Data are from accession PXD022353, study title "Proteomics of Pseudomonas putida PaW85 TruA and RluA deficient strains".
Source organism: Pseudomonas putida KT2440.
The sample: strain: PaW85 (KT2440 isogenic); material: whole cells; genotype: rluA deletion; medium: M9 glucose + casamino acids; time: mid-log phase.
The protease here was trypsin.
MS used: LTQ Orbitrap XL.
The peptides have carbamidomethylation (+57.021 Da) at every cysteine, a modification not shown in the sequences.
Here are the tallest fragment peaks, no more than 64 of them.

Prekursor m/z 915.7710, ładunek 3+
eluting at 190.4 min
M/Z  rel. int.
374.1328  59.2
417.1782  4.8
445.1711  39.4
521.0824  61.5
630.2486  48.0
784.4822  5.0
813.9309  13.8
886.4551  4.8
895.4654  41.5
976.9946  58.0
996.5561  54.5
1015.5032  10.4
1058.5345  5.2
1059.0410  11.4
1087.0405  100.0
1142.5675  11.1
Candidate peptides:
#1 [Gln->pyro-Glu]-QFDAQGYYYSAEQSKPDHLVFLR | 90%
Modified residues: cyclisation to pyroglutamate on the N-terminus
Calculated monoisotopic mass: 2744.2871 Da
Matched intensity: 86%
Bonds covered: 9 of 22
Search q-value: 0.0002
Source protein: UPF0246 protein PP_1289 (PP_1289, Q88NC3)
Observed mass: 2744.291 Da
Stretches of unproven order: Q1-D3, S10-K15, P16-D17, H18-R23
Fragment ions:
y18++	1087.04
b3+	374.13
y16++	976.99
y8+	996.56
b6+	630.25
y15++	895.47
b4+	445.17
y14++	813.93
y17++ isotope	1059.04
y19-NH3++	1142.57
y17++	1058.53
y6+	784.48
y15-H2O++	886.46
a4+	417.18